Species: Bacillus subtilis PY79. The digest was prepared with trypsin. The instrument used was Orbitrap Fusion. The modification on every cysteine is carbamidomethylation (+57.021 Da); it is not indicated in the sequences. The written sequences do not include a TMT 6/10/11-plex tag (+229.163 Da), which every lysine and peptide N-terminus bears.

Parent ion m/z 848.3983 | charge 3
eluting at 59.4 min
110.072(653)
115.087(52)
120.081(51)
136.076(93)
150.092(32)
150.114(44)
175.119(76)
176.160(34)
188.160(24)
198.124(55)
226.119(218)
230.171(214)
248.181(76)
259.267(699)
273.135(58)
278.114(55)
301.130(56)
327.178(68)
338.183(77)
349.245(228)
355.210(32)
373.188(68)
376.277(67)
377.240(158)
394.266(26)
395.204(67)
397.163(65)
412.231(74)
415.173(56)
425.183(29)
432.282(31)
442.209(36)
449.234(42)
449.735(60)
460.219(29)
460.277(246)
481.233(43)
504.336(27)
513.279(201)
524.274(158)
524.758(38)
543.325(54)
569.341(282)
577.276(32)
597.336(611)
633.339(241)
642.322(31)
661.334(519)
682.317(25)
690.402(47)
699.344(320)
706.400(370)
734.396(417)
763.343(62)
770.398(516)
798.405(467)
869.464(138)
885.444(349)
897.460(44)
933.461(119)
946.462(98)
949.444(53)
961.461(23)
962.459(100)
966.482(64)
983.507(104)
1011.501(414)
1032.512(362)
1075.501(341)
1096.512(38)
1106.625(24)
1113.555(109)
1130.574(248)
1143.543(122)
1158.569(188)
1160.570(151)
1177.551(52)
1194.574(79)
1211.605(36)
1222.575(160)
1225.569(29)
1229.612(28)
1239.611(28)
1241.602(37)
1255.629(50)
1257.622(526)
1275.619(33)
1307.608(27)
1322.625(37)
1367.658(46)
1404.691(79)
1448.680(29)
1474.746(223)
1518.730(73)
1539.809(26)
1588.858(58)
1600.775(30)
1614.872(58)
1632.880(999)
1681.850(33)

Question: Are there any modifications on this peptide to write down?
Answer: Yes, namely oxidation on M2 and oxidation on M18.

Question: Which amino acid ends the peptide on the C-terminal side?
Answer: That is arginine (R).

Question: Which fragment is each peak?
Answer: 175.12 y1; 577.28 y5; 763.34 y7; 949.44 y9; 1096.51 y10; 377.24 b1; 524.27 b2; 661.33 b3; 961.46 b5; 481.23 b5^2; 1075.50 b6; 1222.58 b7; 355.21 y3-CH4SO; 412.23 y4-CH4SO; 513.28 y5-CH4SO; 642.32 y6-CH4SO; 699.34 y7-CH4SO; 885.44 y9-CH4SO; 1032.51 y10-CH4SO; 1160.57 y11-CH4SO; 1257.62 y12-CH4SO; 1404.69 y13-CH4SO; 1518.73 y14-CH4SO; 460.28 b2-CH4SO; 597.34 b3-CH4SO; 734.40 b4-CH4SO; 897.46 b5-CH4SO; 1011.50 b6-CH4SO; 1158.57 b7-CH4SO; 1255.63 b8-CH4SO; 349.25 a1; 633.34 a3; 933.46 a5; 1194.57 a7; 373.19 internal-FPQ; 415.17 internal-HYN; 425.18 internal-YNF; 460.22 internal-PQFS; 110.07 imm(H); 120.08 imm(F); 136.08 imm(Y); 230.17 tag ion

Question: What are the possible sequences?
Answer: FM[+15.9949]HHYNFPQFSVGETGPM[+15.9949]R
Conf.: very strong, 99%
Competing matches: n/a

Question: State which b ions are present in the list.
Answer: b1, b2, b3, b5, b6 and b7.

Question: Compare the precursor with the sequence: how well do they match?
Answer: Error +0.2 ppm vs. calculated m/z 848.3981.

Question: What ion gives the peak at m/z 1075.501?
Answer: You are looking at b6 at m/z 1075.501, which corresponds to the first 6 residues (FMHHYN), charge 1+.